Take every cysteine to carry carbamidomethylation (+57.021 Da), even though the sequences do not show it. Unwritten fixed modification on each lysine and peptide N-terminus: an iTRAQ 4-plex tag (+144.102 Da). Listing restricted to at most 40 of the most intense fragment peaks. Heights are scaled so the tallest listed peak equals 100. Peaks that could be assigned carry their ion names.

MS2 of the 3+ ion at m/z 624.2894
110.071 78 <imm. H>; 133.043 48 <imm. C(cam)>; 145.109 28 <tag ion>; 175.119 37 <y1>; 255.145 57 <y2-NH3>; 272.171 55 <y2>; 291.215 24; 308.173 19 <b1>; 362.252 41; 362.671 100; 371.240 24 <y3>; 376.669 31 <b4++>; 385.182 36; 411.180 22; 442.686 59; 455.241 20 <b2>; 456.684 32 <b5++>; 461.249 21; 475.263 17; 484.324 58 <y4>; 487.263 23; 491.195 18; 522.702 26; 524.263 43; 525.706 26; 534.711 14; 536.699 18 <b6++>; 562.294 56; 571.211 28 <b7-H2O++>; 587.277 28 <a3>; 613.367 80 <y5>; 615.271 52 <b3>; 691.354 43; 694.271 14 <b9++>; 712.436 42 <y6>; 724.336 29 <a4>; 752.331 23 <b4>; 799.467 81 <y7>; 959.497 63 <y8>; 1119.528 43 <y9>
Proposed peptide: YFCHCCSVEIVPR (99%)
Modifications: only the fixed ones | Theoretical neutral mass: 1869.8446 Da | Precursor mass error: +0.9 ppm | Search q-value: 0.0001 | Source protein: E3 ubiquitin-protein ligase RNF126 (Rnf126, Q91YL2) | Position in protein: 11-23 | Organism: Mus musculus | Neutral mass: 1869.846 Da | Residues whose order the peaks leave open: none

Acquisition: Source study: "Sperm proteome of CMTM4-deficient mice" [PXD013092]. The sample material stems from Mus musculus. Experimental condition: material: sperm; itraq mix: Cmtm4 knockout and wild type. The protease here was trypsin. Measured on Q Exactive.